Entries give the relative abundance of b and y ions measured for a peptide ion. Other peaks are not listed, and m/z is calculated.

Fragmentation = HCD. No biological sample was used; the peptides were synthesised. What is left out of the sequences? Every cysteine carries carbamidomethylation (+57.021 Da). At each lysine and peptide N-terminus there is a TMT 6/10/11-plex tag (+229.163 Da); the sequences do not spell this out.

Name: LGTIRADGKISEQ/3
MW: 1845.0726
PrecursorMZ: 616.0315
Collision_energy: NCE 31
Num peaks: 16
147.076 10 y1+
276.119 1 y2+
343.254 7 b1+
363.151 2 y3+
385.758 11 b5++
400.276 1 b2+
421.276 2 b6++
478.790 100 b7++
501.323 7 b3+
507.301 1 b8++
614.407 3 b4+
752.420 7 y12++
850.509 1 b12++
890.514 15 y6+
956.573 1 b7+
1005.541 1 y7+

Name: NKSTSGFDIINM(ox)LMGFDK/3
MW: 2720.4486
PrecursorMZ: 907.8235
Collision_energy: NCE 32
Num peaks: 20
376.276 27 y1+
491.303 14 y2+
517.306 4 b6++
590.840 4 b7++
600.801 3 y8++
638.371 12 y3+
648.353 100 b8++
695.393 59 y4+
704.895 47 b9++
761.438 38 b10++
818.459 45 b11++
826.433 42 y5+
891.977 30 b12++
939.517 16 y6+
948.519 18 b13++
1014.039 6 b14++
1086.552 5 y7+
1200.595 6 y8+
1295.700 7 b8+
1408.784 4 b9+

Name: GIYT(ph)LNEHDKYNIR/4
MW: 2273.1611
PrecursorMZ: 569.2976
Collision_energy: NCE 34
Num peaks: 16
175.119 42 y1+
287.192 6 b1+
288.203 5 y2+
392.223 33 y7+++
400.276 52 b2+
402.246 5 y3+
435.237 5 y8+++
461.787 44 y5++
473.251 9 y9+++
510.946 8 y10+++
519.301 74 y6++
563.339 42 b3+
587.830 91 y7++
652.351 49 y8++
709.373 100 y9++
765.915 11 y10++

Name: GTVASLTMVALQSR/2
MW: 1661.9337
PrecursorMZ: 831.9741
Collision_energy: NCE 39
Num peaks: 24
175.119 77 y1+
262.151 20 y2+
287.192 47 b1+
388.239 100 b2+
390.210 13 y3+
487.308 77 b3+
503.294 17 y4+
558.345 77 b4+
574.331 25 y5+
645.377 78 b5+
673.399 16 y6+
758.461 46 b6+
804.440 21 y7+
859.509 80 b7+
905.487 44 y8+
990.549 59 b8+
1018.571 27 y9+
1089.618 35 b9+
1105.603 50 y10+
1160.655 40 b10+
1176.641 71 y11+
1273.739 10 b11+
1275.709 27 y12+
1376.757 18 y13+

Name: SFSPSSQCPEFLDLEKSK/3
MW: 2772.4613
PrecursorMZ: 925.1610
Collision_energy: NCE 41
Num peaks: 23
317.202 63 b1+
376.276 34 y1+
410.786 15 y3++
463.308 37 y2+
464.271 53 b2+
475.308 4 y4++
531.850 43 y5++
551.303 100 b3+
589.363 7 y6++
645.905 5 y7++
719.440 7 y8++
735.387 32 b5+
820.566 20 y3+
822.419 28 b6+
832.487 14 y10++
912.503 3 y11++
950.478 26 b7+
1062.692 19 y5+
1110.509 16 b8+
1177.719 15 y6+
1290.803 8 y7+
1336.604 3 b10+
1663.967 4 y10+